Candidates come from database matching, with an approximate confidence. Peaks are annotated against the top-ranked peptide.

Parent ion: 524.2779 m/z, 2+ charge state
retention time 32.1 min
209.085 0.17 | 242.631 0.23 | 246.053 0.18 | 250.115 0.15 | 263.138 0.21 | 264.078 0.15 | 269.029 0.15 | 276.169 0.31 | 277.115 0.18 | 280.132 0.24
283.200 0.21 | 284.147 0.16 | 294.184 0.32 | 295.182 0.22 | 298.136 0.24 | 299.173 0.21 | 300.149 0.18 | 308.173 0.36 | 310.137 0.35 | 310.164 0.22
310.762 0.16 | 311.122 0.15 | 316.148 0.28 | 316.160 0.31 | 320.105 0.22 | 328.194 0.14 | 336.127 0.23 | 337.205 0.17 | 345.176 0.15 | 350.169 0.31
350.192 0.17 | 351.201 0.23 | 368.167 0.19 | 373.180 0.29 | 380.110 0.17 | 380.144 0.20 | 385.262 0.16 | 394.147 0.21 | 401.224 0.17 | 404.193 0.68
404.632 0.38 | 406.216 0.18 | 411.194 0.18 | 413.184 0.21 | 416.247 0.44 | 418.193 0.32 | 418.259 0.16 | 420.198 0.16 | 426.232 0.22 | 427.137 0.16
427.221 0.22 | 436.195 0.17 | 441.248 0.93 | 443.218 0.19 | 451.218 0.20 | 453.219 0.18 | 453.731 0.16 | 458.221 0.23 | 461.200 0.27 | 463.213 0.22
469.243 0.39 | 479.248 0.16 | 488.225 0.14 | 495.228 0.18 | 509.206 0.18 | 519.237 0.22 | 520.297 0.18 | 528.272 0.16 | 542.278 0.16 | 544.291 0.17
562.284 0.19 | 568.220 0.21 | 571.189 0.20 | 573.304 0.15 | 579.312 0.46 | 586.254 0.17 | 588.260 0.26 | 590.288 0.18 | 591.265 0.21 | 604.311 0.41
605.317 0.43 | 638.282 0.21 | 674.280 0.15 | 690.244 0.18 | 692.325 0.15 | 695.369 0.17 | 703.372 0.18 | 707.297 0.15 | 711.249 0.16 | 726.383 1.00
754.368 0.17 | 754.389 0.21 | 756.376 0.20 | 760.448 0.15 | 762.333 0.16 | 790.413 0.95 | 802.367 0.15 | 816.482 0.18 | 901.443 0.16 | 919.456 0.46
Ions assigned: a6 = 726.383 | y6 = 790.413 | y3 = 441.248 | y7 = 919.456 | y4 = 604.311 | y2 = 294.184 | y2-H2O = 276.169 | b4-NH3 = 427.221 | b4-H2O = 426.232 | b7++ = 451.218 | y5 = 703.372 | b5-NH3 = 590.288 | b6 = 754.368 | b7 = 901.443 | b3 = 345.176
Match: KESVYFFK [99%]
PTMs: none
Chemical formula: C52H74N10O13
Calculated mass: 1046.5437 Da
Share of listed intensity explained: 24%
Observed mass: 1046.541 Da
Order not fixed by the main ion series: none

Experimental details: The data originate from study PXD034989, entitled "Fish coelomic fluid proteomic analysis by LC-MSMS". Digestion protease: trypsin. The instrument in this experiment was timsTOF Pro.